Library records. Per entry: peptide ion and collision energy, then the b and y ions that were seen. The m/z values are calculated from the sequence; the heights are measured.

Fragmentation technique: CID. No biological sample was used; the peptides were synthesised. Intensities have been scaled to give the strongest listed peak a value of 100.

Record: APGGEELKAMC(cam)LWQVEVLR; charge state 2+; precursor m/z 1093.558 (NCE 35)
387.271 5 y3
412.183 3 b5
427.224 2 b9++
492.745 2 b10++
516.314 9 y4
541.225 4 b6
572.760 1 b11++
615.382 11 y5
629.302 4 b12++
654.309 12 b7
667.341 2 y10++
722.342 2 b13++
743.441 15 y6
766.907 9 y12++
782.404 18 b8
786.371 3 b14++
823.449 8 y13++
853.441 15 b9
887.971 8 y14++
900.426 3 b16++
929.520 31 y7
949.961 7 b17++
952.492 4 y15++
981.003 34 y16++
984.482 21 b10
1006.503 5 b18++
1009.514 88 y17++
1042.604 24 y8
1058.040 27 y18++
1144.513 7 b11
1202.635 42 y9
1257.597 17 b12
1333.676 59 y10
1404.713 100 y11
1443.676 10 b13
1532.808 32 y12
1571.734 6 b14
1645.892 11 y13
1670.803 8 b15
1774.934 3 y14
1799.845 5 b16
1898.914 5 b17
1960.998 1 y16

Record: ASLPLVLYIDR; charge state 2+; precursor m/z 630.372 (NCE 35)
272.160 2 b3
290.146 5 y2
340.192 1 y5++
369.213 2 b4
403.230 8 y3
446.269 1 y7++
482.297 5 b5
494.795 100 y8++
551.337 36 y9++
566.293 29 y4
581.366 16 b6
679.377 27 y5
694.450 17 b7
778.446 10 y6
857.513 4 b8
891.530 4 y7
970.597 4 b9
988.583 56 y8
1085.624 2 b10
1101.667 2 y9
1188.699 1 y10

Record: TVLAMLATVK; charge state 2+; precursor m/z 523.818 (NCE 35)
147.113 1 y1
201.123 25 b2
246.181 1 y2
266.179 1 y5++
314.207 10 b3
331.699 1 y6++
347.229 14 y3
367.217 2 y7++
385.245 8 b4
418.266 12 y4
423.760 14 y8++
473.294 1 y9++
516.285 1 b5
531.350 8 y5
629.369 6 b6
662.391 21 y6
700.406 9 b7
733.428 27 y7
801.454 2 b8
846.512 100 y8
900.522 2 b9
945.580 1 y9

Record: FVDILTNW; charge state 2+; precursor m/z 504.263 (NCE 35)
205.097 39 y1
247.144 9 b2
319.140 53 y2
362.171 11 b3
420.188 98 y3
475.255 61 b4
533.272 63 y4
588.339 100 b5
646.356 7 y5
689.387 50 b6
761.383 12 y6
803.430 37 b7
860.451 1 y7

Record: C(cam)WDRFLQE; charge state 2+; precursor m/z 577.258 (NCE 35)
276.119 9 y2
347.117 3 b2
383.160 1 b5++
389.203 3 y3
404.203 1 y6++
439.703 6 b6++
462.144 3 b3
497.243 1 y7++
503.732 100 b7++
536.271 2 y4
618.245 4 b4
692.373 3 y5
765.314 6 b5
807.400 10 y6
878.398 42 b6
993.479 1 y7
1006.456 12 b7